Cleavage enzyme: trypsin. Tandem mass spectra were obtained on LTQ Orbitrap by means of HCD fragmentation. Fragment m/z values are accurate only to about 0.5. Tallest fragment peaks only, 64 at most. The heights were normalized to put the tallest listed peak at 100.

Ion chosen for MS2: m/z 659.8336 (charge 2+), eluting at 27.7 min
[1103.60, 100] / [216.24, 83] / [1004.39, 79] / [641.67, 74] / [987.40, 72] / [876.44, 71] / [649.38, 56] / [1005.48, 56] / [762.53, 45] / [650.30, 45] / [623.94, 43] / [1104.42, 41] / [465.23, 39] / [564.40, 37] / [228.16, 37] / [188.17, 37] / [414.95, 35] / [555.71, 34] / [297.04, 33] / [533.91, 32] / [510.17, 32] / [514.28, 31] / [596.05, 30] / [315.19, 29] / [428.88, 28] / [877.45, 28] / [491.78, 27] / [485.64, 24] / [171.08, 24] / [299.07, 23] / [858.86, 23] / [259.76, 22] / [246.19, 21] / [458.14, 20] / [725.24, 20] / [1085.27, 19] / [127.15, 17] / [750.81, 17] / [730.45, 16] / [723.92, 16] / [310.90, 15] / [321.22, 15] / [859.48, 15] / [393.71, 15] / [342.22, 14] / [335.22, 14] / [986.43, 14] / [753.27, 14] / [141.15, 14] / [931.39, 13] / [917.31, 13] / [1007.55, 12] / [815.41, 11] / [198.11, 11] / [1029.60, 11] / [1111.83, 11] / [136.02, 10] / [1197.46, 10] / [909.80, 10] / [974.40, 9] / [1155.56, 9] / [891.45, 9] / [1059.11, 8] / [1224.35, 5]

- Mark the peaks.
  m/z 188.17: a2
m/z 198.11: b2-H2O
m/z 216.24: b2
m/z 228.16: y2-H2O
m/z 246.19: y2
m/z 315.19: b3
m/z 649.38: y6
m/z 762.53: y7
m/z 859.48: y8-NH3
m/z 876.44: y8
m/z 877.45: y8 isotope
m/z 1004.39: y9
m/z 1005.48: y9 isotope
m/z 1103.60: y10
m/z 1104.42: y10 isotope
m/z 1155.56: b11-NH3

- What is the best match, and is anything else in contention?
  NTVQNISSNDVK
Confidence: confident